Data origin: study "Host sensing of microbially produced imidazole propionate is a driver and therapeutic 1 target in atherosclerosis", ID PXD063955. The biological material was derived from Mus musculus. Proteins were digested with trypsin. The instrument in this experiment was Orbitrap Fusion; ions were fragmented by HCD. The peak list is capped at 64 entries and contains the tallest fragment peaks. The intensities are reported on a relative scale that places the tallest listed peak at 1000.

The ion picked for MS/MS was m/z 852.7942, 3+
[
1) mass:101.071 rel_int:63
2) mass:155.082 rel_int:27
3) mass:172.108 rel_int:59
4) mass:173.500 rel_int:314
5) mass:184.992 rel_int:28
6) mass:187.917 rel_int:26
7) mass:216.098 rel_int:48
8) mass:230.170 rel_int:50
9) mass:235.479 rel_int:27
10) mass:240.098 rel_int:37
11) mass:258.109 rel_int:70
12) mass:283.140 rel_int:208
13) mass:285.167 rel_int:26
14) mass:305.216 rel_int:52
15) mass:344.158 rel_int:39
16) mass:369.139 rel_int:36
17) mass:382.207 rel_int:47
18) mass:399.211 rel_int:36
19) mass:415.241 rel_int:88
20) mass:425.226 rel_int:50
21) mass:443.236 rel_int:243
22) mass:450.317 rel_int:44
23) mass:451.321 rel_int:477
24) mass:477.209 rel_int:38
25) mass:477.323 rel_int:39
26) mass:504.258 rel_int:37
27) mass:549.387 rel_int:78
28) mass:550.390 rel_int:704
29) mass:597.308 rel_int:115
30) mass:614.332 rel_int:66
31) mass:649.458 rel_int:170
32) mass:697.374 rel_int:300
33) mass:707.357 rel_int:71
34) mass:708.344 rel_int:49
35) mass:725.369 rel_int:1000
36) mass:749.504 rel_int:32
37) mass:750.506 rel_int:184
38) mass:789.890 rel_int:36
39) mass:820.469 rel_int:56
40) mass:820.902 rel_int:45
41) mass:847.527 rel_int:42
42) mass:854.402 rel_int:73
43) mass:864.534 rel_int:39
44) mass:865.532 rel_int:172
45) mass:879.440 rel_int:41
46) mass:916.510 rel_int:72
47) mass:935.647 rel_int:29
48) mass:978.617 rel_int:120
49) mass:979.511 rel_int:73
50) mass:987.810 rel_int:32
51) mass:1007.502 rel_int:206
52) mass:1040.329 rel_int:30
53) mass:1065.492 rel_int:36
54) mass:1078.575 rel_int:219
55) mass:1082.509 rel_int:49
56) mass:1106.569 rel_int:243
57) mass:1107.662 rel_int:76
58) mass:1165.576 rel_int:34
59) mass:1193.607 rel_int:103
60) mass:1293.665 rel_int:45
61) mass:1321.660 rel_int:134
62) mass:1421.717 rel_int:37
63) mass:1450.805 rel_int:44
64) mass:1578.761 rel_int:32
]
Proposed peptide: RGAGTPGQPGQVSQQELDTVVK(tmtpro) [high, 99%]
Molecular formula: C102[13C]7H183N31[15N]2O37 | Cleavages seen: 16 of 21 | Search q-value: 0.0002 | Source protein: Protein ERGIC-53 (Lman1, Q9D0F3) | Residues: 381-402
What each peak is:
* 101.071 = immonium Q
* 155.082 = internal PG
* 216.098 = internal SQ
* 240.098 = internal QE-H2O
* 258.109 = internal QE
* 283.140 = internal PGQ
* 285.167 = b3
* 305.216 = tag ion
* 344.158 = internal SQQ
* 382.207 = internal PGQV
* 415.241 = a5
* 425.226 = b5-H2O
* 443.236 = b5
* 451.321 = y1
* 504.258 = b11++
* 550.390 = y2
* 597.308 = b7
* 649.458 = y3
* 697.374 = a8
* 707.357 = b8-H2O
* 708.344 = b8-NH3
* 725.369 = b8
* 750.506 = y4
* 789.890 = b16++
* 847.527 = y5-H2O
* 865.532 = y5
* 879.440 = b10
* 916.510 = y14++
* 978.617 = y6
* 979.511 = a11
* 1007.502 = b11
* 1078.575 = a12
* 1106.569 = b12
* 1107.662 = y7
* 1193.607 = b13
* 1293.665 = a14
* 1321.660 = b14
* 1450.805 = y10
* 1578.761 = b16